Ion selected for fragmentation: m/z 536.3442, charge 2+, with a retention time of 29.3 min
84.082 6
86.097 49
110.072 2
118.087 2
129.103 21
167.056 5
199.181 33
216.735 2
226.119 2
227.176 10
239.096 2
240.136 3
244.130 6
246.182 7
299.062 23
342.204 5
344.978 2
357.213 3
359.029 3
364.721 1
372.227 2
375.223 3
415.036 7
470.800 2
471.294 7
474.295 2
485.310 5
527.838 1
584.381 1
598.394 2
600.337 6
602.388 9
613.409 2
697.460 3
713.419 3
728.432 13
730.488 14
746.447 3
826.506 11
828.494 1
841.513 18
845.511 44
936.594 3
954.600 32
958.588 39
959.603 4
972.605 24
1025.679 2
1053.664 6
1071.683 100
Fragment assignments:
- 84.082: Imm-K-17
- 86.097: Imm-L/I
- 118.087: y1
- 199.181: a2
- 227.176: b2
- 244.130: int. DK
- 246.182: y2
- 342.204: b3
- 357.213: y3-18
- 372.227: int. DKK
- 375.223: y3
- 470.800: y8-18(2+)
- 471.294: y8-17(2+)
- 474.295: y4
- 485.310: int. LDKK
- 584.381: y5-18
- 598.394: b5
- 602.388: y5
- 697.460: b6
- 730.488: y6
- 826.506: b7
- 828.494: y7-17
- 845.511: y7
- 936.594: b8-18
- 954.600: b8
- 958.588: y8
- 1071.683: prec
Peptide candidates:
1. ILDKKVEKV, probability 99%
Mods: none
Formula: C49H90N12O14
Calculated monoisotopic mass: 1070.6699 Da
Matched intensity: 72%
Bond coverage: 8 of 8
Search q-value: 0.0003
Observed mass: 1070.674 Da
Order taken from the database: none

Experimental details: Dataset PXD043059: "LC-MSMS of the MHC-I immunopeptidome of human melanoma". Biological source: Homo sapiens. Recorded for this sample: extract: MHC class I immunoprecipitated peptides. The peptides under study were measured in the absence of a protease digestion step. The experiment used orbitrap as its mass spectrometer.